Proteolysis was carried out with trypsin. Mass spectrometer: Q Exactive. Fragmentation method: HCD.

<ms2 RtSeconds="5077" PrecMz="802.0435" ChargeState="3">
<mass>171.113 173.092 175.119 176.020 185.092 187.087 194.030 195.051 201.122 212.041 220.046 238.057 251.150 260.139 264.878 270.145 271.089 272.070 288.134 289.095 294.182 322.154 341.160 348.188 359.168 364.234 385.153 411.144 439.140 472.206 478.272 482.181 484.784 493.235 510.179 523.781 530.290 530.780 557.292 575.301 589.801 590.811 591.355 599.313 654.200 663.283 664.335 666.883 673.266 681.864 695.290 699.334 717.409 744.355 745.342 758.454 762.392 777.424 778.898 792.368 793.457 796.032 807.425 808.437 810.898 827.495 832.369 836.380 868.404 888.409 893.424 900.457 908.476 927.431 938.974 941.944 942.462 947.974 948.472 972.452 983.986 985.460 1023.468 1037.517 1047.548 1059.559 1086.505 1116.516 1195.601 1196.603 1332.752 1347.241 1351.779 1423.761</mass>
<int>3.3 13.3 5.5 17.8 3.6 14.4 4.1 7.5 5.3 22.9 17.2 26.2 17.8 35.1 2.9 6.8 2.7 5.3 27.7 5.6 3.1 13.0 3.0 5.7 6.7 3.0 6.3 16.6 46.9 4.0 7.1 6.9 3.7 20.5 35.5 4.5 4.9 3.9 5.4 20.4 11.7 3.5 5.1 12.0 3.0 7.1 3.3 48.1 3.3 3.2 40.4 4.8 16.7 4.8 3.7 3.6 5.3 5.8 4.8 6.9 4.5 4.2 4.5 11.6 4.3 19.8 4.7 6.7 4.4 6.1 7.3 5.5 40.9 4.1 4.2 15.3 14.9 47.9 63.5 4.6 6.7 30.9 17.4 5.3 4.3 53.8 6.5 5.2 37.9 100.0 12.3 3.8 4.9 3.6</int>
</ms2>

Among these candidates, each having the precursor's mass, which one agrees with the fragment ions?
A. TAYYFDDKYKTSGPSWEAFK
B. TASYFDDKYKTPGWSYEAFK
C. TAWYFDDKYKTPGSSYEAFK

Candidate C.

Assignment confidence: 99%
Interpreted peaks:
b2	173.092
y2	294.182
b3-18	341.160
y3-17	348.188
b3	359.168
y9^2+	493.235
y6	744.355
precursor-18^3+	796.032
y14^2+	810.898
y15^2+	868.404
y8	888.409
y16^2+	941.944
y9	985.460
y17^2+	1023.468
y10	1086.505
y18^2+	1116.516
y11-18	1196.603